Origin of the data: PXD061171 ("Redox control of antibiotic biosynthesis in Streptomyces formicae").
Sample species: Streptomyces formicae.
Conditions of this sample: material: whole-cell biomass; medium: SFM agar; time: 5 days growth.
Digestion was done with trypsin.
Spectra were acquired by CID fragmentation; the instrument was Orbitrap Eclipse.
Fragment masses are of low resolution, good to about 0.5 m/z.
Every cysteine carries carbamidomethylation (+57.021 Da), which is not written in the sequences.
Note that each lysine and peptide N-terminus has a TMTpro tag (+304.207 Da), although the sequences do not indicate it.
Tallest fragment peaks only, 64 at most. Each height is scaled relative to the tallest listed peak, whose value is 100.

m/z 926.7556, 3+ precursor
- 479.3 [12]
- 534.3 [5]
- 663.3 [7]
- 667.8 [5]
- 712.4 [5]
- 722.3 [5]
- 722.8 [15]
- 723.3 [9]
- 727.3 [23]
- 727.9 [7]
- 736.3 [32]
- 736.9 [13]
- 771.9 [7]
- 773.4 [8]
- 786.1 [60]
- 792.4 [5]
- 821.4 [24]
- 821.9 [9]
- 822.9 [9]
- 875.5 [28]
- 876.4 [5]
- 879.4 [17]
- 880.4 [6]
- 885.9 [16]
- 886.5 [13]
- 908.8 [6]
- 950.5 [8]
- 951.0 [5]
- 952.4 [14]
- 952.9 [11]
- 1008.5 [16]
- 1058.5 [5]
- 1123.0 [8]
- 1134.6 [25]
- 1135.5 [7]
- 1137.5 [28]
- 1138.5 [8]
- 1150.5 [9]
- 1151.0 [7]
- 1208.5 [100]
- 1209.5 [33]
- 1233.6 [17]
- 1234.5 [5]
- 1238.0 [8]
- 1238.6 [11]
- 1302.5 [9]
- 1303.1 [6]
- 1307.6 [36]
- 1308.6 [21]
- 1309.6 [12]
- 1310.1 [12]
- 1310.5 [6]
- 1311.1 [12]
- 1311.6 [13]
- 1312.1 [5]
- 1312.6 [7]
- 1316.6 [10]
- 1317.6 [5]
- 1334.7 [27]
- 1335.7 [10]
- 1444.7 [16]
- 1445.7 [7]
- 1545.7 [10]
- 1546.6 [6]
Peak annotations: y4 534.3; y5 +E 663.3; y6 +E 792.4; y7 +S 879.4; y8 +E 1008.5; y9 +E 1137.5; y10 +A 1208.5; y11 +V 1307.6; y12 +H 1444.7; y12²⁺ 722.8; y13 +T 1545.7; y13²⁺ 773.4; y17²⁺ 952.4; y21²⁺ 1150.5; b2 +SS 479.3; b6 875.5; b9 +SGD 1134.6; b10 +V 1233.6; b11 +T 1334.7; b12²⁺ +H 736.3; b13²⁺ +V 786.1; b14²⁺ +A 821.4; b15²⁺ +E 885.9; b16²⁺ +E 950.5; b18²⁺ +SE 1058.5; b19²⁺ +E 1123.0; b21²⁺ +TE 1238.0; b22²⁺ +E 1302.5; b11-H2O 1316.6; b12-H2O²⁺ 727.3; b6 iso1 876.4; b9 iso1 1135.5; y9 iso1 1138.5; y10 iso1 1209.5; b10 iso1 1234.5; y11 iso1 1308.6; b11-H2O iso1 1317.6; b11 iso1 1335.7; y12 iso1 1445.7; y13 iso1 1546.6
Suggested sequence: SSPPSDSGDVTHVAEESEETEER (99%)
Molecular formula: C106[13C]7H177N29[15N]2O50; Cleavages seen: 15 of 22; Taxon: Streptomyces formicae; Neutral mass: 2777.245 Da; Residues whose order the peaks leave open: S1-S2, P3-D6, S7-D9, T20-E21